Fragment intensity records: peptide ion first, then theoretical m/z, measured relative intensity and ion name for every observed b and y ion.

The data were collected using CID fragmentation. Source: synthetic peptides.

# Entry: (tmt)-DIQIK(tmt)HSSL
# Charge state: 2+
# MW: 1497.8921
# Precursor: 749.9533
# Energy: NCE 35
│ MZ │ Abundance │ ion │
│ 345.197 │ 46 │ b1 │
│ 443.225 │ 11 │ y4 │
│ 457.287 │ 2 │ y6(2+) │
│ 458.281 │ 19 │ b2 │
│ 521.316 │ 2 │ y7(2+) │
│ 528.845 │ 53 │ b5(2+) │
│ 577.858 │ 9 │ y8(2+) │
│ 586.340 │ 36 │ b3 │
│ 597.374 │ 100 │ b6(2+) │
│ 640.890 │ 90 │ b7(2+) │
│ 684.406 │ 53 │ b8(2+) │
│ 699.424 │ 35 │ b4 │
│ 800.483 │ 44 │ y5 │
│ 913.567 │ 22 │ y6 │
│ 1041.625 │ 22 │ y7 │
│ 1056.682 │ 32 │ b5 │
│ 1154.709 │ 32 │ y8 │

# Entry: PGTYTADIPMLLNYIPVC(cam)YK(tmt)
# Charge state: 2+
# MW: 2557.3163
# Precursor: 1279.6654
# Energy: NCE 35
│ MZ │ Abundance │ ion │
│ 376.276 │ 7 │ y1 │
│ 520.240 │ 1 │ b5 │
│ 539.339 │ 5 │ y2 │
│ 591.277 │ 9 │ b6 │
│ 699.370 │ 10 │ y3 │
│ 706.304 │ 19 │ b7 │
│ 756.428 │ 19 │ y10(2+) │
│ 798.438 │ 6 │ y4 │
│ 819.388 │ 16 │ b8 │
│ 821.949 │ 2 │ y11(2+) │
│ 870.475 │ 6 │ y12(2+) │
│ 895.491 │ 100 │ y5 │
│ 916.441 │ 4 │ b9 │
│ 984.530 │ 5 │ y14(2+) │
│ 1008.575 │ 28 │ y6 │
│ 1020.049 │ 4 │ y15(2+) │
│ 1047.482 │ 6 │ b10 │
│ 1070.573 │ 5 │ y16(2+) │
│ 1152.104 │ 9 │ y17(2+) │
│ 1160.566 │ 14 │ b11 │
│ 1171.638 │ 20 │ y7 │
│ 1202.628 │ 7 │ y18(2+) │
│ 1231.139 │ 25 │ y19(2+) │
│ 1285.681 │ 5 │ y8 │
│ 1387.693 │ 6 │ b13 │
│ 1398.765 │ 25 │ y9 │
│ 1511.849 │ 9 │ y10 │
│ 1550.756 │ 6 │ b14 │
│ 1642.890 │ 5 │ y11 │
│ 1663.840 │ 11 │ b15 │
│ 1739.943 │ 90 │ y12 │
│ 1760.893 │ 4 │ b16 │
│ 1853.027 │ 10 │ y13 │
│ 1859.961 │ 2 │ b17 │
│ 1968.054 │ 4 │ y14 │

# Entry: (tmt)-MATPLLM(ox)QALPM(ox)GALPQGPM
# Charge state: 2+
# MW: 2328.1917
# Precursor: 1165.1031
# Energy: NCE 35
│ MZ │ Abundance │ ion │
│ 529.244 │ 40 │ y5 │
│ 533.295 │ 5 │ b3 │
│ 642.328 │ 10 │ y6 │
│ 743.432 │ 3 │ b5 │
│ 770.387 │ 3 │ y8 │
│ 856.516 │ 4 │ b6 │
│ 917.422 │ 1 │ y9 │
│ 1003.552 │ 5 │ b7 │
│ 1014.475 │ 100 │ y10 │
│ 1127.559 │ 13 │ y11 │
│ 1131.610 │ 2 │ b8 │
│ 1198.596 │ 4 │ y12 │
│ 1202.647 │ 8 │ b9 │
│ 1315.732 │ 79 │ b10 │
│ 1326.654 │ 5 │ y13 │
│ 1473.690 │ 3 │ y14 │
│ 1559.820 │ 2 │ b12 │
│ 1687.878 │ 7 │ b14 │
│ 1796.911 │ 2 │ y17 │
│ 1800.962 │ 32 │ b15 │

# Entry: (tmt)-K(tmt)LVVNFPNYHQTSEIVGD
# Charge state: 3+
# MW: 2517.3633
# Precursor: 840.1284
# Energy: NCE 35
│ MZ │ Abundance │ ion │
│ 400.294 │ 6 │ b3(2+) │
│ 449.828 │ 4 │ b4(2+) │
│ 506.850 │ 12 │ b5(2+) │
│ 580.384 │ 24 │ b6(2+) │
│ 587.428 │ 4 │ b1 │
│ 619.293 │ 6 │ y6 │
│ 631.786 │ 2 │ y11(2+) │
│ 680.312 │ 4 │ y12(2+) │
│ 685.932 │ 12 │ b8(2+) │
│ 700.512 │ 100 │ b2 │
│ 720.341 │ 4 │ y7 │
│ 753.847 │ 8 │ y13(2+) │
│ 767.463 │ 18 │ b9(2+) │
│ 799.581 │ 6 │ b3 │
│ 810.868 │ 8 │ y14(2+) │
│ 898.649 │ 2 │ b4 │
│ 900.022 │ 10 │ b11(2+) │
│ 950.546 │ 8 │ b12(2+) │
│ 985.458 │ 8 │ y9 │
│ 994.062 │ 4 │ b13(2+) │
│ 1012.692 │ 2 │ b5 │
│ 1058.583 │ 26 │ b14(2+) │
│ 1115.125 │ 40 │ b15(2+) │
│ 1159.760 │ 4 │ b6 │
│ 1164.659 │ 8 │ b16(2+) │
│ 1359.618 │ 4 │ y12 │

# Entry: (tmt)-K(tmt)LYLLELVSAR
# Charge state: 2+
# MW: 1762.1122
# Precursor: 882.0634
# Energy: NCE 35
│ MZ │ Abundance │ ion │
│ 333.188 │ 5 │ y3 │
│ 432.257 │ 5 │ y4 │
│ 532.311 │ 5 │ y9(2+) │
│ 545.341 │ 54 │ y5 │
│ 587.428 │ 46 │ b1 │
│ 588.853 │ 13 │ y10(2+) │
│ 609.897 │ 85 │ b6(2+) │
│ 666.439 │ 90 │ b7(2+) │
│ 674.383 │ 15 │ y6 │
│ 700.512 │ 23 │ b2 │
│ 715.973 │ 56 │ b8(2+) │
│ 759.489 │ 36 │ b9(2+) │
│ 787.467 │ 28 │ y7 │
│ 795.008 │ 18 │ b10(2+) │
│ 863.576 │ 100 │ b3 │
│ 900.551 │ 15 │ y8 │
│ 976.660 │ 23 │ b4 │
│ 1063.615 │ 26 │ y9 │
│ 1089.744 │ 18 │ b5 │
│ 1176.699 │ 49 │ y10 │
│ 1218.786 │ 54 │ b6 │
│ 1331.870 │ 21 │ b7 │
│ 1430.939 │ 18 │ b8 │
│ 1517.971 │ 5 │ b9 │
│ 1589.008 │ 18 │ b10 │

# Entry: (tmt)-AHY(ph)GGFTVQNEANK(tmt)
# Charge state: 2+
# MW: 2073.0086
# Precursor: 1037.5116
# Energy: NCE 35
│ MZ │ Abundance │ ion │
│ 301.207 │ 5 │ b1 │
│ 376.276 │ 100 │ y1 │
│ 438.266 │ 13 │ b2 │
│ 490.319 │ 25 │ y2 │
│ 516.288 │ 4 │ y7(2+) │
│ 522.231 │ 2 │ b7(2+) │
│ 561.356 │ 28 │ y3 │
│ 566.812 │ 2 │ y8(2+) │
│ 571.765 │ 2 │ b8(2+) │
│ 640.346 │ 12 │ y9(2+) │
│ 668.857 │ 17 │ y10(2+) │
│ 681.296 │ 19 │ b3 │
│ 690.398 │ 21 │ y4 │
│ 692.816 │ 7 │ b10(2+) │
│ 697.367 │ 5 │ y11(2+) │
│ 738.317 │ 9 │ b4 │
│ 757.337 │ 10 │ b11(2+) │
│ 792.856 │ 9 │ b12(2+) │
│ 795.339 │ 17 │ b5 │
│ 804.441 │ 21 │ y5 │
│ 849.877 │ 12 │ b13(2+) │
│ 887.412 │ 60 │ y13(2+) │
│ 932.500 │ 51 │ y6 │
│ 942.407 │ 44 │ b6 │
│ 1031.568 │ 2 │ y7 │
│ 1043.455 │ 4 │ b7 │
│ 1132.616 │ 23 │ y8 │
│ 1142.523 │ 12 │ b8 │
│ 1270.582 │ 10 │ b9 │
│ 1279.684 │ 9 │ y9 │
│ 1336.706 │ 15 │ y10 │
│ 1384.625 │ 8 │ b10 │
│ 1393.727 │ 26 │ y11 │
│ 1513.667 │ 19 │ b11 │
│ 1584.705 │ 16 │ b12 │
│ 1636.757 │ 10 │ y12 │
│ 1698.747 │ 20 │ b13 │
│ 1773.816 │ 10 │ y13 │

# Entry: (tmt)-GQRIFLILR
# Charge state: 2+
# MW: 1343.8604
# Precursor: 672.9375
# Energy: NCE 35
│ MZ │ Abundance │ ion │
│ 287.192 │ 1 │ b1 │
│ 288.203 │ 7 │ y2 │
│ 342.721 │ 4 │ b4(2+) │
│ 387.765 │ 3 │ y6(2+) │
│ 401.287 │ 6 │ y3 │
│ 415.250 │ 6 │ b2 │
│ 416.256 │ 6 │ b5(2+) │
│ 465.816 │ 6 │ y7(2+) │
│ 472.798 │ 30 │ b6(2+) │
│ 514.371 │ 10 │ y4 │
│ 529.340 │ 49 │ b7(2+) │
│ 571.351 │ 19 │ b3 │
│ 585.882 │ 55 │ b8(2+) │
│ 661.440 │ 39 │ y5 │
│ 684.435 │ 4 │ b4 │
│ 774.524 │ 21 │ y6 │
│ 831.504 │ 4 │ b5 │
│ 930.625 │ 33 │ y7 │
│ 944.588 │ 9 │ b6 │
│ 1057.672 │ 27 │ b7 │
│ 1058.683 │ 7 │ y8 │
│ 1170.756 │ 100 │ b8 │

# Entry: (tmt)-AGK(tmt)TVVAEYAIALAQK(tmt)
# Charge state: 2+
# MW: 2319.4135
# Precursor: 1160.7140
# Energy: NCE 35
│ MZ │ Abundance │ ion │
│ 376.276 │ 76 │ y1 │
│ 504.334 │ 29 │ y2 │
│ 575.371 │ 57 │ y3 │
│ 607.879 │ 19 │ b8(2+) │
│ 618.363 │ 5 │ y9(2+) │
│ 653.882 │ 10 │ y10(2+) │
│ 688.456 │ 38 │ y4 │
│ 689.411 │ 33 │ b9(2+) │
│ 715.487 │ 38 │ b3 │
│ 724.929 │ 71 │ b10(2+) │
│ 752.950 │ 5 │ y12(2+) │
│ 759.493 │ 67 │ y5 │
│ 781.471 │ 43 │ b11(2+) │
│ 816.534 │ 100 │ b4 │
│ 872.577 │ 57 │ y6 │
│ 873.532 │ 24 │ b13(2+) │
│ 909.050 │ 29 │ b14(2+) │
│ 915.603 │ 95 │ b5 │
│ 943.614 │ 38 │ y7 │
│ 973.080 │ 38 │ b15(2+) │
│ 982.103 │ 29 │ y14(2+) │
│ 1010.614 │ 95 │ y15(2+) │
│ 1014.671 │ 81 │ b6 │
│ 1085.708 │ 95 │ b7 │
│ 1106.677 │ 76 │ y8 │
│ 1214.751 │ 57 │ b8 │
│ 1235.720 │ 29 │ y9 │
│ 1306.757 │ 71 │ y10 │
│ 1377.814 │ 43 │ b9 │
│ 1405.825 │ 62 │ y11 │
│ 1448.851 │ 43 │ b10 │
│ 1504.894 │ 24 │ y12 │
│ 1561.935 │ 48 │ b11 │
│ 1605.941 │ 29 │ y13 │
│ 1632.973 │ 52 │ b12 │
│ 1746.057 │ 38 │ b13 │
│ 1817.094 │ 29 │ b14 │
│ 1945.152 │ 43 │ b15 │
│ 1963.199 │ 10 │ y14 │

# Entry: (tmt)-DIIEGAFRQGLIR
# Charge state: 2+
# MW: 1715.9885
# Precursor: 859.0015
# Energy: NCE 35
│ MZ │ Abundance │ ion │
│ 288.203 │ 2 │ y2 │
│ 345.197 │ 13 │ b1 │
│ 458.309 │ 11 │ y4 │
│ 509.301 │ 14 │ y9(2+) │
│ 566.322 │ 3 │ b8(2+) │
│ 571.365 │ 11 │ b3 │
│ 573.823 │ 2 │ y10(2+) │
│ 586.367 │ 8 │ y5 │
│ 630.351 │ 11 │ b9(2+) │
│ 658.862 │ 2 │ b10(2+) │
│ 686.907 │ 100 │ y12(2+) │
│ 700.408 │ 32 │ b4 │
│ 715.404 │ 7 │ b11(2+) │
│ 742.468 │ 3 │ y6 │
│ 757.429 │ 6 │ b5 │
│ 771.946 │ 13 │ b12(2+) │
│ 889.537 │ 1 │ y7 │
│ 960.574 │ 2 │ y8 │
│ 975.535 │ 5 │ b7 │
│ 1017.595 │ 25 │ y9 │
│ 1131.636 │ 6 │ b8 │
│ 1146.638 │ 3 │ y10 │
│ 1259.722 │ 3 │ y11 │
│ 1316.716 │ 1 │ b10 │
│ 1372.806 │ 3 │ y12 │
│ 1429.800 │ 3 │ b11 │
│ 1542.884 │ 13 │ b12 │

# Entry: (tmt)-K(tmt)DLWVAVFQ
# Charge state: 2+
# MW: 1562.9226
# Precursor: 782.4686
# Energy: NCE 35
│ MZ │ Abundance │ ion │
│ 294.145 │ 6 │ y2 │
│ 501.313 │ 12 │ b4(2+) │
│ 550.847 │ 29 │ b5(2+) │
│ 586.366 │ 100 │ b6(2+) │
│ 587.428 │ 5 │ b1 │
│ 635.900 │ 100 │ b7(2+) │
│ 702.455 │ 9 │ b2 │
│ 709.434 │ 46 │ b8(2+) │
│ 815.539 │ 3 │ b3 │
│ 862.482 │ 1 │ y7 │
│ 1001.618 │ 6 │ b4 │
│ 1100.687 │ 9 │ b5 │
│ 1171.724 │ 10 │ b6 │
│ 1270.792 │ 16 │ b7 │
│ 1417.861 │ 3 │ b8 │

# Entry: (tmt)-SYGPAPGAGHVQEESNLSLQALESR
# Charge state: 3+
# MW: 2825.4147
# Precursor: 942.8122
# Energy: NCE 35
│ MZ │ Abundance │ ion │
│ 262.151 │ 1 │ y2 │
│ 317.202 │ 4 │ b1 │
│ 352.190 │ 2 │ y6(2+) │
│ 391.194 │ 5 │ y3 │
│ 408.732 │ 2 │ y7(2+) │
│ 452.248 │ 2 │ y8(2+) │
│ 480.266 │ 6 │ b2 │
│ 504.278 │ 30 │ y4 │
│ 508.790 │ 4 │ y9(2+) │
│ 537.287 │ 10 │ b3 │
│ 562.788 │ 29 │ b10(2+) │
│ 565.812 │ 1 │ y10(2+) │
│ 575.315 │ 15 │ y5 │
│ 609.328 │ 6 │ y11(2+) │
│ 612.322 │ 25 │ b11(2+) │
│ 634.340 │ 3 │ b4 │
│ 673.849 │ 8 │ y12(2+) │
│ 676.351 │ 29 │ b12(2+) │
│ 703.373 │ 15 │ y6 │
│ 705.377 │ 46 │ b5 │
│ 738.370 │ 5 │ y13(2+) │
│ 740.873 │ 31 │ b13(2+) │
│ 802.430 │ 2 │ b6 │
│ 805.394 │ 19 │ b14(2+) │
│ 816.457 │ 14 │ y7 │
│ 848.910 │ 30 │ b15(2+) │
│ 851.934 │ 6 │ y15(2+) │
│ 859.451 │ 11 │ b7 │
│ 903.489 │ 45 │ y8 │
│ 920.463 │ 100 │ y16(2+) │
│ 930.488 │ 27 │ b8 │
│ 962.474 │ 20 │ b17(2+) │
│ 987.510 │ 28 │ b9 │
│ 1005.990 │ 16 │ b18(2+) │
│ 1013.003 │ 8 │ y19(2+) │
│ 1016.573 │ 9 │ y9 │
│ 1061.530 │ 20 │ y20(2+) │
│ 1062.532 │ 14 │ b19(2+) │
│ 1097.048 │ 22 │ y21(2+) │
│ 1124.569 │ 8 │ b10 │
│ 1126.561 │ 25 │ b20(2+) │
│ 1130.616 │ 15 │ y10 │
│ 1145.575 │ 10 │ y22(2+) │
│ 1162.079 │ 19 │ b21(2+) │
│ 1174.085 │ 7 │ y23(2+) │
│ 1217.648 │ 19 │ y11 │
│ 1218.621 │ 18 │ b22(2+) │
│ 1223.637 │ 10 │ b11 │
│ 1255.617 │ 2 │ y24(2+) │
│ 1283.143 │ 17 │ b23(2+) │
│ 1326.659 │ 15 │ b24(2+) │
│ 1346.691 │ 17 │ y12 │
│ 1351.696 │ 1 │ b12 │
│ 1475.734 │ 11 │ y13 │
│ 1480.738 │ 6 │ b13 │
│ 1603.792 │ 14 │ y14 │
│ 1696.813 │ 2 │ b15 │
│ 1702.861 │ 2 │ y15 │
│ 1839.920 │ 1 │ y16 │
│ 1896.941 │ 1 │ y17 │
│ 1923.940 │ 1 │ b17 │

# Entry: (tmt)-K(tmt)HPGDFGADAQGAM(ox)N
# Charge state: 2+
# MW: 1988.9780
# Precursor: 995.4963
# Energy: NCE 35
│ MZ │ Abundance │ ion │
│ 408.155 │ 4 │ y4 │
│ 587.428 │ 52 │ b1 │
│ 607.250 │ 16 │ y6 │
│ 634.861 │ 8 │ b8(2+) │
│ 692.375 │ 76 │ b9(2+) │
│ 702.286 │ 8 │ y14(2+) │
│ 724.487 │ 100 │ b2 │
│ 727.893 │ 12 │ b10(2+) │
│ 791.923 │ 76 │ b11(2+) │
│ 793.315 │ 8 │ y8 │
│ 820.433 │ 36 │ b12(2+) │
│ 850.336 │ 8 │ y9 │
│ 855.952 │ 72 │ b13(2+) │
│ 878.561 │ 8 │ b4 │
│ 929.470 │ 72 │ b14(2+) │
│ 1140.657 │ 12 │ b6 │
│ 1197.678 │ 4 │ b7 │
│ 1266.505 │ 32 │ y13 │
│ 1268.715 │ 12 │ b8 │
│ 1383.742 │ 80 │ b9 │
│ 1403.564 │ 8 │ y14 │
│ 1454.779 │ 12 │ b10 │
│ 1582.838 │ 4 │ b11 │